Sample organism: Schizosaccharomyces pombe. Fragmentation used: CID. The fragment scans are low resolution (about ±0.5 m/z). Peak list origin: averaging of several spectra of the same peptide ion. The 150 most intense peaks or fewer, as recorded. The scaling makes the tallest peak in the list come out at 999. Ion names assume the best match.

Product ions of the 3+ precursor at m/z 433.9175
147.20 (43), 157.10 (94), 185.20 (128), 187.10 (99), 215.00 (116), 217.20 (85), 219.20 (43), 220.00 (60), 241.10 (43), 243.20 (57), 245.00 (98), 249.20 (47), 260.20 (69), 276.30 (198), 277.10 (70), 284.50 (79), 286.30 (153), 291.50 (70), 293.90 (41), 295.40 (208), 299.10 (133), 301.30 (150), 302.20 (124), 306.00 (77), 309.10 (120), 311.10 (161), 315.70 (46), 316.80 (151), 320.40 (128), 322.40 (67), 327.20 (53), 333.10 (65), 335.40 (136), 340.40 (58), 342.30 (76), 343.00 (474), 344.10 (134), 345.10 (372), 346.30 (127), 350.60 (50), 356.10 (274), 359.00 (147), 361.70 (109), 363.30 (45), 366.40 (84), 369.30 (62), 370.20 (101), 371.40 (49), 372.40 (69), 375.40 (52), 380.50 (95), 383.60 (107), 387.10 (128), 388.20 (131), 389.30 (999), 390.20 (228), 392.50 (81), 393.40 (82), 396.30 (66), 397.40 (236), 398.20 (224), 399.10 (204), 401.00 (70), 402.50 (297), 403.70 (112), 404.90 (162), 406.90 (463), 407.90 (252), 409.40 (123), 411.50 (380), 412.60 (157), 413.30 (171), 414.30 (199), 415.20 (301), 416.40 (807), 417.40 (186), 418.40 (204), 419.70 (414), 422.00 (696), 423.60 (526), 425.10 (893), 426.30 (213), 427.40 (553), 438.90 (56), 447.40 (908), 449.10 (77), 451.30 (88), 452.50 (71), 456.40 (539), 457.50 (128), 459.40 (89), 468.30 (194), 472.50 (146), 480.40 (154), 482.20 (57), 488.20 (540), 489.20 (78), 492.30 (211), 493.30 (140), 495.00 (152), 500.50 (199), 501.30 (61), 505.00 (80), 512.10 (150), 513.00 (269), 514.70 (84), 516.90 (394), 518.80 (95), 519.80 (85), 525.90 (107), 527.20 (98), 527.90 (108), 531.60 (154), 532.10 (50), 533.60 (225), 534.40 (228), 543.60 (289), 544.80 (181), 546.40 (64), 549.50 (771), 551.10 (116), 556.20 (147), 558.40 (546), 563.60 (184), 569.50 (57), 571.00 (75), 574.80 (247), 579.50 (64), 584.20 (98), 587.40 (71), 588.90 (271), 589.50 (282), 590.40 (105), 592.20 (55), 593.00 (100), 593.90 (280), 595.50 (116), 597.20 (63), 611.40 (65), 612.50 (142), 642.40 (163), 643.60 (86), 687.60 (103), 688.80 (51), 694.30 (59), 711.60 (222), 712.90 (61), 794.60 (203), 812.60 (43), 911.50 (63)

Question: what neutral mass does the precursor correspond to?
1298.731 Da = 3 × (m/z − 1.00728).

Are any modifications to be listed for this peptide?
The answer is no.

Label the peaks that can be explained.
- 276.30: y2
- 389.30: y3
- 488.20: y4
- 589.50: y5
- 380.50: y7++
- 558.40: y12++
- 185.20: b2
- 299.10: b3
- 370.20: b4
- 427.40: b5
- 612.50: b8
- 812.60: b10
- 406.90: b10++
- 911.50: b11
- 456.40: b11++
- 513.00: b12++
- 563.60: b13++
- 447.40: b11-H2O++
- 157.10: a2 or y1-H2O
- 390.20: y3 iso1
- 489.20: y4 iso1
- 590.40: y5 iso1

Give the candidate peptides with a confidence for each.
- AINAGGGAVTVLTR (confidence 99%)

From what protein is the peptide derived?
3-hydroxy-3-methylglutaryl-coenzyme A reductase (hmg1, Q10283), residues 725 to 738.

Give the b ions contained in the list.
b2, b3, b4, b5, b8, b10, b11, b12 and b13.